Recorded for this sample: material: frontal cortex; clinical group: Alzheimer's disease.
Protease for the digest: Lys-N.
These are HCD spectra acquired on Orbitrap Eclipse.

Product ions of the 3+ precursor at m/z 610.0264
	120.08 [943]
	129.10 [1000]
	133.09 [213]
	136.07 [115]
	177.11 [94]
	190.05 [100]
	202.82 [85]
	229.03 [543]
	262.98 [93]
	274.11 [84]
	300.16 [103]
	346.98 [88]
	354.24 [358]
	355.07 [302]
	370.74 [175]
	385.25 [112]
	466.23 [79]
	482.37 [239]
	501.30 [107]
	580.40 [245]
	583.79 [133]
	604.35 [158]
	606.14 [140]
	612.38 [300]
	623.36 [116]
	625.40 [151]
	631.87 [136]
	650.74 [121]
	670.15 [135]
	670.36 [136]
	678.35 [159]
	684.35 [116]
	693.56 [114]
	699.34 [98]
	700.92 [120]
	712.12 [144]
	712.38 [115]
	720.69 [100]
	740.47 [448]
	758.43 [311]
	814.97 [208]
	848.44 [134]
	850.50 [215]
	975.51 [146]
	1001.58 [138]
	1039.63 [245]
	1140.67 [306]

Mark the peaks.
ion	m/z
y3 +PRL	385.25
y5 +LN	612.38
y6 +K	740.47
y6 2+	370.74
y9 +DAI	1039.63
y10 +T	1140.67
y12 2+ +LF	700.92
y13 2+ +D	758.43
y14 2+ +I	814.97
y15 2+ +A	850.50
b9	975.51
precursor-NH3 3+	604.35
internal-AID	300.16
imm. F	120.08

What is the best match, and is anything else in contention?
KAIDLFTDAIKLNPRL
Confidence in the match: 99%